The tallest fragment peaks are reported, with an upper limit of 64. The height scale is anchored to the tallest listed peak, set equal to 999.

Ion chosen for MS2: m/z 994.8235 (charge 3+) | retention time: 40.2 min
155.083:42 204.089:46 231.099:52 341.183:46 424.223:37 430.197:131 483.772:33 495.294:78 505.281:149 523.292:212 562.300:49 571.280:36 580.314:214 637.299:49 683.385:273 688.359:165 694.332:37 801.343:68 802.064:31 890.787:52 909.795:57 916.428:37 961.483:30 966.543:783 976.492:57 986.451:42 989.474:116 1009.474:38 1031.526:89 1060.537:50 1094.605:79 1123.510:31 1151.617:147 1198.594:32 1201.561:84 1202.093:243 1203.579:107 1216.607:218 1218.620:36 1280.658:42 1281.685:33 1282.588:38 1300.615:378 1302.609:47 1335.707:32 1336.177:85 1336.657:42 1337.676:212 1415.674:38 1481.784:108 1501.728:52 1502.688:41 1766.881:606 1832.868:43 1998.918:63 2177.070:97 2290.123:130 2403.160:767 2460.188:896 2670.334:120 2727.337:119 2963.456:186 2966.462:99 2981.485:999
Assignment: unknown
Neutral mass: 2981.449 Da

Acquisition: Sampled organism(s): Homo sapiens. The study compares the glomerular proteome of two forms of C3 glomerulopathy, dense deposit disease and C3 glomerulonephritis, to explain why deposits appear dense only in dense deposit disease. Glomeruli were laser-microdissected from kidney biopsies of patient cases and controls and analysed by label-free LC-MS/MS. Experimental condition: material: laser-microdissected glomeruli (FFPE kidney biopsy); clinical group: C3 glomerulonephritis. Proteolytic enzyme: trypsin.